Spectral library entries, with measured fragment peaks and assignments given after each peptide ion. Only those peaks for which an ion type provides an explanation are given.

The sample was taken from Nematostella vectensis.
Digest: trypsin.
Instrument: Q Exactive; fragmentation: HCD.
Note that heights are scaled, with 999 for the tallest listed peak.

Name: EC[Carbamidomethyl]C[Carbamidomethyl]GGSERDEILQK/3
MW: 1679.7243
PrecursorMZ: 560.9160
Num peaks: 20
129.102 509 y1-18
130.087 235 y1-17
133.043 547 C(cam) immonium
147.113 384 y1
257.162 192 y2-18
258.144 266 y2-17
272.070 294 b2-18
275.171 132 y2
290.080 57 b2
388.255 116 y3
464.555 129 y12^3
464.891 147 y12^3+i
501.337 51 y4
517.900 58 y13^3
559.296 50 y9^2
587.807 250 y10^2
607.806 120 y11-17^2
616.317 999 y11^2
687.822 171 y12-17^2
696.332 808 y12^2
Confidence: near certain

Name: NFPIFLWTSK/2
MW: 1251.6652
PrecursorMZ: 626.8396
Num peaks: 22
87.056 39 a1
120.081 922 F immonium
129.102 211 y1-18
130.086 33 y1-17
147.113 124 y1
159.091 85 W immonium
183.149 482 int. PI-28
211.143 220 int. PI
234.124 999 a2
234.145 92 y2
261.158 31 int. IF
262.118 66 b2
335.191 97 y3
358.212 175 int. FPI
359.168 36 b3
471.296 113 int. PIFL
496.285 198 y8^2
521.271 164 y4
634.352 40 y5
781.423 311 y6
894.505 63 y7
991.560 367 y8
Confidence: near certain

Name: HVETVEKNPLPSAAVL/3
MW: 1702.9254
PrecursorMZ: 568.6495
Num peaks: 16
132.102 471 y1
209.139 606 a2
231.170 303 y2
237.134 720 b2
467.225 127 b4
469.238 121 b8^2
517.766 211 b9^2
565.794 280 b10-17^2
566.296 365 b5
574.307 999 b10^2
657.347 315 b12-18^2
666.352 246 b12^2
692.865 105 b13-18^2
695.336 133 b6
701.872 363 b13^2
737.389 427 b14^2
Confidence: near certain

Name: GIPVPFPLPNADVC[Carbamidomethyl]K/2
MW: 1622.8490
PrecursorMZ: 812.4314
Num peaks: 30
120.081 471 F immonium
129.102 236 y1-18
143.118 208 a2
147.113 101 y1
169.134 854 int. PV-28
171.113 136 b2
183.149 180 int. IP-28
197.128 526 int. PV
211.144 203 int. IP
212.103 79 int. PN
217.134 659 int. PF-28
245.129 499 int. PF
268.166 652 b3
286.140 86 int. ADV
294.181 57 int. PVP
307.143 90 y2
339.239 128 a4
342.179 76 int. PFP
367.234 90 b4
398.165 59 int. PNAD
402.189 102 y7^2
406.212 96 y3
441.252 62 int. PVPF
507.258 323 y9^2
580.791 103 y10^2
629.318 415 y11^2
803.370 699 y7
1013.509 999 y9
1160.585 93 y10
1257.630 837 y11
Confidence: near certain

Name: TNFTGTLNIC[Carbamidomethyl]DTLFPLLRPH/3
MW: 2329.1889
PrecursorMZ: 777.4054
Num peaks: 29
183.150 66 int. PL-28
188.103 41 a2
199.072 60 b2-17
200.140 60 int. LN-28
211.144 52 int. PL
215.139 60 int. TL
216.098 486 b2
228.134 64 int. LN
235.119 42 y2-18
249.124 44 int. FT
253.130 87 y2
276.066 41 int. C[Carbamidomethyl]D
363.166 115 b3
366.730 189 y6^2
409.232 96 y3
440.263 49 y7^2
480.328 65 int. PLLR
522.317 114 y4
635.399 94 y5
732.452 999 y6
846.450 44 y14-17^2
879.520 349 y7
933.997 48 y16^2
984.522 67 y17^2
992.612 93 y8
1093.655 82 y9
1208.683 92 y10
1368.710 207 y11
1595.834 48 y13
Confidence: near certain